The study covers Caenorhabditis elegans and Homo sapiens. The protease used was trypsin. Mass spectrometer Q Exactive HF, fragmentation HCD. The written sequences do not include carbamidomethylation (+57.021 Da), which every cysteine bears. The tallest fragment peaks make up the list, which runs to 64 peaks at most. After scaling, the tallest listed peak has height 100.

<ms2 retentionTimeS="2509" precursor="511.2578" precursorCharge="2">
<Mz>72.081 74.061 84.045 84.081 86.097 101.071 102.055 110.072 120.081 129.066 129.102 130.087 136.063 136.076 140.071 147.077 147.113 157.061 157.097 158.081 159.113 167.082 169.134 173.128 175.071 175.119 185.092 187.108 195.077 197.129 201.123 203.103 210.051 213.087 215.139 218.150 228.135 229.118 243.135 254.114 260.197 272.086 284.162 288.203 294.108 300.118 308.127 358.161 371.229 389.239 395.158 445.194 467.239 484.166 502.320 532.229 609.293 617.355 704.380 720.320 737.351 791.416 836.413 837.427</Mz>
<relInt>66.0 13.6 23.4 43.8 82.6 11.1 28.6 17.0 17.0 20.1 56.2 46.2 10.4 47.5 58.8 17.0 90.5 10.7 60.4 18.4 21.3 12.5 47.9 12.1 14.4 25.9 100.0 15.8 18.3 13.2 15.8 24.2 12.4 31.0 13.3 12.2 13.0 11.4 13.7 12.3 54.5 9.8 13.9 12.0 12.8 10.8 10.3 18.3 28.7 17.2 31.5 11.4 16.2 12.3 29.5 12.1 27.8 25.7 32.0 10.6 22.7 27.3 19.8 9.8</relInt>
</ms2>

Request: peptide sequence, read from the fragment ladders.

Precursor: m/z 511.2578; charge: 2+; neutral mass: 1020.501 Da.

Here is the y series, read from the C-terminus and starting from water plus a proton (19.018):
y1 147.113: +128.095 = K
y2 260.197: +113.084 = L/I
y3 389.239: +129.042 = E
y4 502.320: +113.081 = L/I
y5 617.355: +115.035 = D
y6 704.380: +87.025 = S
y7 791.416: +87.036 = S
From the last y ion to the whole peptide (MH+): 230.09 = a gap that may be E + T, or M + V (this step gives no order)

Sequence with mass gaps: [gap 230.09]SSDLELK. L = Leu or Ile.

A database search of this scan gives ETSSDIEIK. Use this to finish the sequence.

Gap 230.09 -> ET (230.090)
Peptide mass: 1020.498 Da (calculated).

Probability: 99%
Peak identities: y1 = 147.113, imm(L/I) = 86.097, y1-18 = 129.102, y2 = 260.197, y1-17 = 130.087, imm(K-17) = 84.081, y6 = 704.380, b2-18 = 213.087, y4 = 502.320, y3-18 = 371.229, a1 = 102.055, y7 = 791.416, y5 = 617.355, a2 = 203.103, imm(E-18) = 84.045, internal DIE = 358.161, y3 = 389.239, imm(T) = 74.061, internal SDIE = 445.194, b3-18 = 300.118